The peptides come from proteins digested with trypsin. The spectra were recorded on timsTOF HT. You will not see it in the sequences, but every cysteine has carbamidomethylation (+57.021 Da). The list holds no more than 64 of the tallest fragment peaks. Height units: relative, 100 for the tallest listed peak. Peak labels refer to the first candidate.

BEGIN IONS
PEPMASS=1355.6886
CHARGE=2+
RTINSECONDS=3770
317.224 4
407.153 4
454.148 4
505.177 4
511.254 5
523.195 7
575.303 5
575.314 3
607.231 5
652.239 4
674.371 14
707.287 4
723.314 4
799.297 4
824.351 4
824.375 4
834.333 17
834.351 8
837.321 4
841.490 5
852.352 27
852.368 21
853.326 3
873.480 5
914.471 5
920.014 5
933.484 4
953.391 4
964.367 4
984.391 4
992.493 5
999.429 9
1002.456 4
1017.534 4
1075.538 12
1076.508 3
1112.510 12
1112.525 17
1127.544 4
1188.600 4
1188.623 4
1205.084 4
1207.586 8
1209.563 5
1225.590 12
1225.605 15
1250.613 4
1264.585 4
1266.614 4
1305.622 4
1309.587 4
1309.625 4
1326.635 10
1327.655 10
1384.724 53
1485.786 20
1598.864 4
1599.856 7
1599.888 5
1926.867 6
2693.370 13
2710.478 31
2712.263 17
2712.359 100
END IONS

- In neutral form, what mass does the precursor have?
  Multiplying (m/z − 1.00728) by 2 gives a neutral mass of 2709.363 Da.

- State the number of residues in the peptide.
  24 residues long.

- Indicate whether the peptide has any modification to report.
  No modification to report.

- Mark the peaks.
  y3 +AVK 317.224
y5 +EE 575.303
y6 +V 674.371
y8 +AQ 873.480
y10 +SD 1075.538
y11 +L 1188.600
y13 +PV 1384.724
y14 +T 1485.786
y15 +L 1598.864
b4 523.195
b5 +E 652.239
b7 +TV 852.352
b8 +F 999.429
b9 +I 1112.510
b10 +L 1225.590
b11 +T 1326.635
b4-H2O 505.177
b7-H2O 834.351
b10-H2O 1207.586
b11-NH3 1309.625
internal NYE 407.153
y15 M+1 1599.856

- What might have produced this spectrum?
  MNNYETVFILTPVLSDAQVEEAVK
Conf.: 99%

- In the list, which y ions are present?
  y3, y5, y6, y8, y10, y11, y13, y14 and y15.

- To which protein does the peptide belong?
  Small ribosomal subunit protein bS6 (rpsF, A0A3M7L809), residues 1 to 24.

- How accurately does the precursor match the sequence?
  Expected m/z 1355.6858; deviation +2.0 ppm.